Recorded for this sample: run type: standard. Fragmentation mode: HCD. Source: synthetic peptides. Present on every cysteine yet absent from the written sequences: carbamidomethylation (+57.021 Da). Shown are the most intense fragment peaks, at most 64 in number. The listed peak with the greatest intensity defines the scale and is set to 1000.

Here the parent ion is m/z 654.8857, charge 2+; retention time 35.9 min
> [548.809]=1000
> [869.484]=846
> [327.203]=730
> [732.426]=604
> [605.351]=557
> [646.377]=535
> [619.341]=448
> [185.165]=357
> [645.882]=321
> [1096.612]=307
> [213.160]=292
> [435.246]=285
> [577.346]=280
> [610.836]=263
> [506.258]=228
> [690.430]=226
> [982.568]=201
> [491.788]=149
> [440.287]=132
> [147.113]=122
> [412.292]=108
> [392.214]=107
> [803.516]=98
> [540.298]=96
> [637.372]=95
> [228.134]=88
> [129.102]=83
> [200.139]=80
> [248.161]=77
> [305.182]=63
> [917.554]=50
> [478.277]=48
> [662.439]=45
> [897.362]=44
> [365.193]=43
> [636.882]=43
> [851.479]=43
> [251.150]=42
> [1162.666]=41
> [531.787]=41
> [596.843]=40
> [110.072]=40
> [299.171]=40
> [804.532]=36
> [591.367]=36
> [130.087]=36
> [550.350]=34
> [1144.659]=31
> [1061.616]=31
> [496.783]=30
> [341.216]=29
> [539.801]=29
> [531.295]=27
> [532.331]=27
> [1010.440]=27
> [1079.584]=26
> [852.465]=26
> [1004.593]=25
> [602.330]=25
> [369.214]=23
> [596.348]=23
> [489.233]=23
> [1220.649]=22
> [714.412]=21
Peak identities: y1 +K 147.113; y2 +T 248.161; y3 +G 305.182; y4 +S 392.214; y5 +N 506.258; y6 +L 619.341; y7 +L 732.426; y8 +H 869.484; y8^2 435.246; y9 +L 982.568; y9^2 491.788; y10 +N 1096.612; y10^2 548.809; y11^2 +L 605.351; b2 +VL 213.160; b3 +N 327.203; b4 +L 440.287; b5 +H 577.346; b6 +L 690.430; b7 +L 803.516; b8 +N 917.554; b9 +S 1004.593; b10 +G 1061.616; b11 +T 1162.666; y1-18 129.102; y1-17 130.087; y5-17 489.233; y7-18 714.412; y8-18 851.479; y8-17 852.465; y10-17 1079.584; y10-18^2 539.801; y10-17^2 540.298; y11-18^2 596.348; y11-17^2 596.843; b11-18 1144.659; a2 185.165; a4 412.292; a6 662.439; prec-18^2 645.882; prec-17^2 646.377; int LN-28 200.139; int LN 228.134; int LH 251.150; int LNL 341.216; int NLH 365.193; int LNLH 478.277; Imm-H 110.072
Best match: VLNLHLLNSGTK
Confidence: 99%
Modified residues: none; Calculated mass: 1307.7561 Da; Precursor neutral mass: 1307.757 Da; Residues whose order the peaks leave open: none